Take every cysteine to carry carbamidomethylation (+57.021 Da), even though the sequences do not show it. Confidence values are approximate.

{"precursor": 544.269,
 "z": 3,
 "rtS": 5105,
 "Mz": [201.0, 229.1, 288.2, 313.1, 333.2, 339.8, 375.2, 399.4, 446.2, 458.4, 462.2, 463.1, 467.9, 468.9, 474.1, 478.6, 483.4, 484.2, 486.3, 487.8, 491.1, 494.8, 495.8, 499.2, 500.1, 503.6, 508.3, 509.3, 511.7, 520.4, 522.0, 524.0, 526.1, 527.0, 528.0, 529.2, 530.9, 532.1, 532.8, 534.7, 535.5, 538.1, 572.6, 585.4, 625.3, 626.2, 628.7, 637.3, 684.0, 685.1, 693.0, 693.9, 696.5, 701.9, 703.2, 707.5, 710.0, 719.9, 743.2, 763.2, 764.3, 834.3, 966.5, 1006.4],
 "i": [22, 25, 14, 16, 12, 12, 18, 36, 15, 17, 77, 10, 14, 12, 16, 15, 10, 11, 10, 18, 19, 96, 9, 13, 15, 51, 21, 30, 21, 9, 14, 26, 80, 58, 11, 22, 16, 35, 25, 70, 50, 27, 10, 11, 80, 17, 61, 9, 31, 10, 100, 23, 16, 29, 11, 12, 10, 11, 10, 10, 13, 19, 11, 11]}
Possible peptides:
1. DLEEYIATAYSSIR (99%)
PTMs: none; Chemical formula: C72H111N17O26; Calculated monoisotopic mass: 1629.7886 Da; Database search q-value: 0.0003; Measured neutral mass: 1629.785 Da; Order not shown by the fragments: D1-L2, I13-R14
Fragment assignments: [(494.8, "b9-H2O++"), (625.3, "y5"), (462.2, "y4"), (628.7, "b11++"), (503.6, "b9++"), (399.4, "y7++"), (701.9, "y12++"), (229.1, "b2"), (201.0, "a2"), (491.1, "y9++"), (834.3, "b7"), (375.2, "y3"), (626.2, "y5 isotope"), (696.5, "y6"), (288.2, "y2"), (585.4, "b10++"), (1006.4, "b9"), (463.1, "y4 isotope"), (572.6, "y10++"), (763.2, "b6"), (637.3, "y11++")]

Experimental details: Only two runs are present: one labelled as a control and one labelled 'PDSSalt', probably a salt treatment or a different sample type. The proteins had been digested by trypsin. Fragmentation = CID. Fragment tolerance: 0.5 m/z.